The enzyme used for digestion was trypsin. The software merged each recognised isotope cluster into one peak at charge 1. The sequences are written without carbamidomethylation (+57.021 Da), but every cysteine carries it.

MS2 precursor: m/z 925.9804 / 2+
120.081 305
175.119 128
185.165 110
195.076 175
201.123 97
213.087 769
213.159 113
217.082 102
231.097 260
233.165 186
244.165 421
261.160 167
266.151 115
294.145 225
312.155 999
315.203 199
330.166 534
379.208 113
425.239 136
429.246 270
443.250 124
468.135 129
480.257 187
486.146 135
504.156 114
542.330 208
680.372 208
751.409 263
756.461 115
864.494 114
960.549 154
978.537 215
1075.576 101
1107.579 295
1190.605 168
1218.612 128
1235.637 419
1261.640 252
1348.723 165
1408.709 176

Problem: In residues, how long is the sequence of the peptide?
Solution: Residues: 17.

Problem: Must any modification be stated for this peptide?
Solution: None to report.

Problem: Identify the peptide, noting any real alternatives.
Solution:
1) ETVLFADDGFTLLNAPK - confident

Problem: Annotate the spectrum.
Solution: immonium F 120.081, VL-28 internal 185.165, TV internal 201.123, b2-18 213.087, VL internal 213.159, b2 231.097, LF-28 internal 233.165, y2 244.165, LF internal 261.160, b3-18 312.155, y3 315.203, b3 330.166, b4-18 425.239, y4 429.246, b4 443.250, y5 542.330, y7 756.461, y9 960.549, y10 1075.576, y11 1190.605, y12 1261.640, y13 1408.709

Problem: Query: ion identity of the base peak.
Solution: m/z 312.155 corresponds to b3-18, i.e. the first 3 residues (ETV), charge 1+ after loss of water.

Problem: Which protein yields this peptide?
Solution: Helicase SKI2W isoform X1 (LOC118275615, A0A9R0EVY7, Spodoptera frugiperda), residues 167 to 183; the same sequence is also encoded elsewhere (other genes: 1).

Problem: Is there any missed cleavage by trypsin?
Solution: No, none.